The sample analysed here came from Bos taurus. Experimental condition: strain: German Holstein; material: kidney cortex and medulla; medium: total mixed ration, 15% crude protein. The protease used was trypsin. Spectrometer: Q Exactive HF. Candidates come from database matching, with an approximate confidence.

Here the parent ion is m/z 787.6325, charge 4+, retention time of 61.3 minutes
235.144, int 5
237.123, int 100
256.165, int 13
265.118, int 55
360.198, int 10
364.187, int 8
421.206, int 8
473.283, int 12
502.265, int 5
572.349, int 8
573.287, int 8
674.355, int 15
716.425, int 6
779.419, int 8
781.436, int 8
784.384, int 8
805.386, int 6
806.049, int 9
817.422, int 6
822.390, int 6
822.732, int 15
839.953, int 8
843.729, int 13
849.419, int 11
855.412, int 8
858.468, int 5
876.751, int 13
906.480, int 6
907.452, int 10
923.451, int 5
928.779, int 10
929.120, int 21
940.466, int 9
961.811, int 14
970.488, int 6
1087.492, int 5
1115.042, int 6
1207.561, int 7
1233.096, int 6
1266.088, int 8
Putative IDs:
- TYVGVVDGEDEKASPQLM[Oxidation]EIM[Oxidation]NHVLGQR | 0.90
PTMs: oxidation on M18 and oxidation on M21
Elemental formula: C133H215N37O47S2
Monoisotopic mass: 3146.5012 Da
Precursor error: -0.1 ppm
Matched intensity: 65%
Protein match: Villin-1 (VIL1, Q3SZP7)
Protein positions: 206-233
Neutral mass: 3146.501 Da
Peak identities:
- 237.123: a2
- 256.165: internal VGV
- 265.118: b2
- 360.198: y3
- 364.187: b3
- 421.206: b4
- 473.283: y4
- 502.265: b5-18
- 572.349: y5
- 805.386: y21(3+)
- 817.422: y14-64(2+)
- 843.729: y22(3+)
- 849.419: y14(2+)
- 876.751: y23(3+)
- 928.779: y25(3+)
- 929.120: y25(3+) isotope
- 961.811: y26(3+)
- 970.488: y8